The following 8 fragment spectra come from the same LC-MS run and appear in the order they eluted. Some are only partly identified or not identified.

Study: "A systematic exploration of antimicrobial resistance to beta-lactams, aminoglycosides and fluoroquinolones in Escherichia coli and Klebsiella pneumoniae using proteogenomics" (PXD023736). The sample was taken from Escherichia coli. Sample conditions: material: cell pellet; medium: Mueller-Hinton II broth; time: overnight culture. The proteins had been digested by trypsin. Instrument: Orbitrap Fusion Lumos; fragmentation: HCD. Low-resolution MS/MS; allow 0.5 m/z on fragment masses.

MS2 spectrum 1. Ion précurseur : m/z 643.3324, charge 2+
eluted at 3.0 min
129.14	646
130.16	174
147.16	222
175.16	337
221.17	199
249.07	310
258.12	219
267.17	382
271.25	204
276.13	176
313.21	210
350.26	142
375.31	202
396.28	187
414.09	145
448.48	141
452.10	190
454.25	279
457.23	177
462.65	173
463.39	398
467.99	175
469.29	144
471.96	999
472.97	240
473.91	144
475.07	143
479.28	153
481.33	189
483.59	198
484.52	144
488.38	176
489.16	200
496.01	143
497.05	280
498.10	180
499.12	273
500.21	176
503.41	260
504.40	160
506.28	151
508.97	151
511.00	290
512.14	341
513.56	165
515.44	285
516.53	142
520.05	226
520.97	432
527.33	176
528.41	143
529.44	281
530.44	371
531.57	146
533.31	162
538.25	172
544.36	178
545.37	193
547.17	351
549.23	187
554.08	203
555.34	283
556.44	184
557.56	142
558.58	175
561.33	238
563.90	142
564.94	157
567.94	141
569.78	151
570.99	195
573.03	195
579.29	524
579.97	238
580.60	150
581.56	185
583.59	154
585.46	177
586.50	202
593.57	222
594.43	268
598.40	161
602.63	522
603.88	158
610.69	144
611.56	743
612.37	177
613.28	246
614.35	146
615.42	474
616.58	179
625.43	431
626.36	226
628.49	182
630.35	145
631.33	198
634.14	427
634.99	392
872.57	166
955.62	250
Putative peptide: EHM(+15.99)LQQKVEK (firm)
Matched intensity: 16% | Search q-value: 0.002 | Protein match: Protein translocase subunit SecF (secF, P0AG95) | Measured neutral mass: 1284.650 Da
Peak annotations: y1 +K at 147.16 | y2 +E at 276.13 | y3 +V at 375.31 | y4 +K at 503.41 | y5 +Q at 631.33 | y7 +LQ at 872.57 | y9^2 +HM(+15.99) at 579.29 | b2 +EH at 267.17 | b3 +M(+15.99) at 414.09 | b4 +L at 527.33 | y1-H2O at 129.14 | b2-H2O at 249.07 | precursor-H2O^2 at 634.14

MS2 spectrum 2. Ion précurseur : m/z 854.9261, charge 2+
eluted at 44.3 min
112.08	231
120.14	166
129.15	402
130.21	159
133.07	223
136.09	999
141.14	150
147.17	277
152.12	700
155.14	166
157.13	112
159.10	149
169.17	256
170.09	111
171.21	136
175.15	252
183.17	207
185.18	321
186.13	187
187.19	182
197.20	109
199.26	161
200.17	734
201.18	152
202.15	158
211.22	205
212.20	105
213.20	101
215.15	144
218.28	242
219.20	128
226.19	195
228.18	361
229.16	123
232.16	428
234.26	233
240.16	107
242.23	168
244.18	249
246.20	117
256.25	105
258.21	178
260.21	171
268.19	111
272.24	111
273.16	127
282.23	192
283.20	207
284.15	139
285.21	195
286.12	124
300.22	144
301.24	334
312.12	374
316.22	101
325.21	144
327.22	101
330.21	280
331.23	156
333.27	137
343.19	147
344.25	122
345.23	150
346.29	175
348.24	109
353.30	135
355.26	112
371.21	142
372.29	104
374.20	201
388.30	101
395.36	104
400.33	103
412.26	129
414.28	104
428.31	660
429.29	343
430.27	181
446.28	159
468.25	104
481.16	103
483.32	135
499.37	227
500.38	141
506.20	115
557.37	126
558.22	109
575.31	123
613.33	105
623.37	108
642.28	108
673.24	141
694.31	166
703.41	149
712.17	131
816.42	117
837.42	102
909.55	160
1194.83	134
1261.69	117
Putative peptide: NIGYSENDIQELVSK (firm)
Matched intensity: 27% | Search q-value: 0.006 | Protein match: L-carnitine CoA-transferase (caiB, Q8XA32) | Measured neutral mass: 1707.838 Da
Peak annotations: y1 +K at 147.17 | y2 +S at 234.26 | y3 +V at 333.27 | y4 +L at 446.28 | y5 +E at 575.31 | y6 +Q at 703.41 | y7 +I at 816.42 | y11 at 1261.69 | b2 +NI at 228.18 | b3 +G at 285.21 | y1-H2O at 129.15 | y3-NH3 at 316.22 | y4-H2O at 428.31 | y5-H2O at 557.37 | b2-NH3 at 211.22 | b3-NH3 at 268.19 | a2 at 200.17 | immonium Y at 136.09

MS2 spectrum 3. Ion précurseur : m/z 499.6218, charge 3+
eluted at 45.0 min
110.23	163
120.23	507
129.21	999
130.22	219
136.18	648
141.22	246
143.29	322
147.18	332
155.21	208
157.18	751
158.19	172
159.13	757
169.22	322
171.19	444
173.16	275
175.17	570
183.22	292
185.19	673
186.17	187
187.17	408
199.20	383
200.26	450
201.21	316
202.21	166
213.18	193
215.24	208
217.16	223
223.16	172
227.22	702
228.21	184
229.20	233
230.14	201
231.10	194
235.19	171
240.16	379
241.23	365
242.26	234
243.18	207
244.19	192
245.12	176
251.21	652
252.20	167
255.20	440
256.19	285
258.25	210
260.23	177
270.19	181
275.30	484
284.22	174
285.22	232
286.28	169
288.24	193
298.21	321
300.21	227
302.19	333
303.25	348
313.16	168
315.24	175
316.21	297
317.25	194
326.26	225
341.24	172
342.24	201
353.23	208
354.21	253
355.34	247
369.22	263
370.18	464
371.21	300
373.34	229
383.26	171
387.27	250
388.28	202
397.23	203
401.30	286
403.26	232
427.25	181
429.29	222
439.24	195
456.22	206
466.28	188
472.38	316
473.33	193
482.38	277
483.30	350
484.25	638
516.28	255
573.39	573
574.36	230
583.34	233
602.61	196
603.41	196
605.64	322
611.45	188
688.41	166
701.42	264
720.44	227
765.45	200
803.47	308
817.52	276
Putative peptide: unidentified
Measured neutral mass: 1495.844 Da

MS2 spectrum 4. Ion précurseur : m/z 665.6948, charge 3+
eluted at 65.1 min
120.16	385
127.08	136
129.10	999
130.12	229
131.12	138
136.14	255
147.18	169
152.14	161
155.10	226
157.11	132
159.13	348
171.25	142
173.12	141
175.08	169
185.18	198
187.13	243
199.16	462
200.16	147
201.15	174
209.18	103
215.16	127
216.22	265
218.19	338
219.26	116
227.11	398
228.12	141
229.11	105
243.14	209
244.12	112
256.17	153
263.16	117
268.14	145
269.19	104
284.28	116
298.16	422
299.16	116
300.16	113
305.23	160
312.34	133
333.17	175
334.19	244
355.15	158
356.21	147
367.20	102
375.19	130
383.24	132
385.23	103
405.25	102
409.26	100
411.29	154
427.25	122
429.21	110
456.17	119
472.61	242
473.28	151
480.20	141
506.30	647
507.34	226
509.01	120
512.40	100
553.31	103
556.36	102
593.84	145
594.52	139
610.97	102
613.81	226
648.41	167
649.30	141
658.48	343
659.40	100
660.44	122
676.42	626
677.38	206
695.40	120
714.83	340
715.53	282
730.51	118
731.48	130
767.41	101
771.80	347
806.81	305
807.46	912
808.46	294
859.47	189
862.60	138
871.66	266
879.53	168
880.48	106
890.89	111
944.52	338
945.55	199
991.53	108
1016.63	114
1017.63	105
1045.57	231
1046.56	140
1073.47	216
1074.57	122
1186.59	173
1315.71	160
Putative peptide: not identified
Measured neutral mass: 1994.063 Da

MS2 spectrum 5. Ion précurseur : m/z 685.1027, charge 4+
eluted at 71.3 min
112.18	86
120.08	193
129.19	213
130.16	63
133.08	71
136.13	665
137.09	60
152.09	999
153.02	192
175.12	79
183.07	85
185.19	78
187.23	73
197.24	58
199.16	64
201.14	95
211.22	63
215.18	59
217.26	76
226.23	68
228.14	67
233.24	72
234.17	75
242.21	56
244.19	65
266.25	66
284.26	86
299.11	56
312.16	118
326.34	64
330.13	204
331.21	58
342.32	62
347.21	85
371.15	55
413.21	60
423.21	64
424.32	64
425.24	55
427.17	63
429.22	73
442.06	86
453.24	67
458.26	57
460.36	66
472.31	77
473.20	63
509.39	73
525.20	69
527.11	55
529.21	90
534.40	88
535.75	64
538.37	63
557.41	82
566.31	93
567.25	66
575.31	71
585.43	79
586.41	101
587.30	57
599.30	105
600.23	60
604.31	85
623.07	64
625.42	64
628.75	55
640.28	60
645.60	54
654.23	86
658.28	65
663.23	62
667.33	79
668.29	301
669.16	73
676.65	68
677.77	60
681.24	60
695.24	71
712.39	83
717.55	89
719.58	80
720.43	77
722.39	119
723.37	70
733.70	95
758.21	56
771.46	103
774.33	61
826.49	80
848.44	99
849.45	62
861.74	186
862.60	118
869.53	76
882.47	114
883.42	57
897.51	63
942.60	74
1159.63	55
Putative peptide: KIPSMHLPYPLGMLGGYC(+57.02)FDILSK (firm)
Matched intensity: 28% | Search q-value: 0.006 | Protein match: N-acetyl-alpha-D-glucosaminyl-diphospho-ditrans,octacis-undecaprenol 4-epimerase (gnu, Q8X7P7) | Measured neutral mass: 2736.382 Da
Peak annotations: y2 +SK at 234.17 | y3 +L at 347.21 | y4 +I at 460.36 | y5 +D at 575.31 | y6 +F at 722.39 | y7 +C(+57.02) at 882.47 | y10 +GGY at 1159.63 | y20^3 at 771.46 | b2 +KI at 242.21 | b9^2 at 534.40 | b12^2 +PLG at 668.29 | b13^2 +M at 733.70 | y1-H2O at 129.19 | y3-NH3 at 330.13 | b5 or y5-H2O at 557.41 | immonium F at 120.08 | immonium Y at 136.13 | y6 iso1 at 723.37 | y7 iso1 at 883.42

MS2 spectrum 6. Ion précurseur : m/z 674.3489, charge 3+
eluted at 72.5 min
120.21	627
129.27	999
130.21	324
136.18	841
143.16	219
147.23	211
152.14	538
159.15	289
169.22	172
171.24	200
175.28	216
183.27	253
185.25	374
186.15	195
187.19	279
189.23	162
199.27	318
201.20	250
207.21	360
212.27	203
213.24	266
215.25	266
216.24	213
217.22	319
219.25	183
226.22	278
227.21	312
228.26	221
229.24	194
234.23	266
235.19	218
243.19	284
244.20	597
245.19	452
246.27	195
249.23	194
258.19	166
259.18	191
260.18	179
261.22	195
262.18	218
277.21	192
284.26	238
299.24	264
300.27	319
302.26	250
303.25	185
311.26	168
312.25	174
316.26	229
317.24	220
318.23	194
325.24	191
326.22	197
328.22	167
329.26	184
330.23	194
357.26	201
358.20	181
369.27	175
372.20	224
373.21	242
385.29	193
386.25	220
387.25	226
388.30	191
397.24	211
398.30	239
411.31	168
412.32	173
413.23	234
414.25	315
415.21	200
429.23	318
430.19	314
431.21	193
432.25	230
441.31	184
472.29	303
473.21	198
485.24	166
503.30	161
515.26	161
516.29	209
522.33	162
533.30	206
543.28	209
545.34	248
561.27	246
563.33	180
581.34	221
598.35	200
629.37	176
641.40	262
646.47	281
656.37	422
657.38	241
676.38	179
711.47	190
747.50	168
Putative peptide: no peptide assigned
Measured neutral mass: 2020.025 Da

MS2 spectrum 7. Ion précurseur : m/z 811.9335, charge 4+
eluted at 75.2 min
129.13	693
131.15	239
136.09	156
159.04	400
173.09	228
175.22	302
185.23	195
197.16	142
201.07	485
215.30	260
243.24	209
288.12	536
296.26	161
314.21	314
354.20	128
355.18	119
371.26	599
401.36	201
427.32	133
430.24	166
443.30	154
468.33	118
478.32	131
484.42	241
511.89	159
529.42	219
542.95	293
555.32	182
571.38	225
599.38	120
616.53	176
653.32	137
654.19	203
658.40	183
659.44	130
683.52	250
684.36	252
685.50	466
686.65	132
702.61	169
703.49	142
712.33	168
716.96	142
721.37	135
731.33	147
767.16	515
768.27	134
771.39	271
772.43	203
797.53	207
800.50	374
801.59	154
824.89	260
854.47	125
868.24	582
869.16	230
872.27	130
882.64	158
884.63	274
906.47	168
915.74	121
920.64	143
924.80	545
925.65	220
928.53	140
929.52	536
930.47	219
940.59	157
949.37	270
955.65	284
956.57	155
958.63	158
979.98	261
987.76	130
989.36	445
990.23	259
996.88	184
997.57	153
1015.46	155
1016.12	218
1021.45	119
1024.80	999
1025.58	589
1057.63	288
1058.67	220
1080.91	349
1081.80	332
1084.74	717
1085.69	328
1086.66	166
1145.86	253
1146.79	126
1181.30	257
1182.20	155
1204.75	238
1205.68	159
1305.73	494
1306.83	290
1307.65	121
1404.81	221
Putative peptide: no confident match
Measured neutral mass: 3243.705 Da

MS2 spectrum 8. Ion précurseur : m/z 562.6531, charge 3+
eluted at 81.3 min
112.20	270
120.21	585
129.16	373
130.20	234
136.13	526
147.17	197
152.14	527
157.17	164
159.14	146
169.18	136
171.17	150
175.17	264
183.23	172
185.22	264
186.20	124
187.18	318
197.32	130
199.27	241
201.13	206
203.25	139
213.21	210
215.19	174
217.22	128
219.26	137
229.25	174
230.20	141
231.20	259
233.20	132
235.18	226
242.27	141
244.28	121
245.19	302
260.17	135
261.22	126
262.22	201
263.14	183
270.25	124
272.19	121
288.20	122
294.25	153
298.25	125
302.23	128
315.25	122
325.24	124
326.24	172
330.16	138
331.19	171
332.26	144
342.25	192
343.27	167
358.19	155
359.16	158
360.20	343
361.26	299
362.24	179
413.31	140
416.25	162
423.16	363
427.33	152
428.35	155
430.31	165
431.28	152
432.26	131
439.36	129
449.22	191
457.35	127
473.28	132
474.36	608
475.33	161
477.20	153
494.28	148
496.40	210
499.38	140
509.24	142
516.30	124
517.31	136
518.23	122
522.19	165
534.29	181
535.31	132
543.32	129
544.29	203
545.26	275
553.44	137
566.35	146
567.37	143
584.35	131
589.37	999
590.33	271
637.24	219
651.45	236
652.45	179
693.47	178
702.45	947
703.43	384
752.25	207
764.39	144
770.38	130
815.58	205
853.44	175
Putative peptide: QTLLGAADTLIDLVSR (firm)
Matched intensity: 27% | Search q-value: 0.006 | Protein match: Hydroxylamine reductase (hcp, Q8X6L0) | Measured neutral mass: 1684.937 Da
Peak annotations: y1 +R at 175.17 | y2 +S at 262.22 | y3 +V at 361.26 | y4 +L at 474.36 | y5 +D at 589.37 | y6 +I at 702.45 | y7 +L at 815.58 | y9^2 +DT at 516.30 | b6 at 584.35 | y1-H2O at 157.17 | y2-NH3 at 245.19 | y4-NH3 at 457.35 | b3-H2O at 325.24 | b3-NH3 at 326.24 | b6-H2O at 566.35 | a3 at 315.25 | y4 iso1 at 475.33 | y5 iso1 at 590.33 | y6 iso1 at 703.43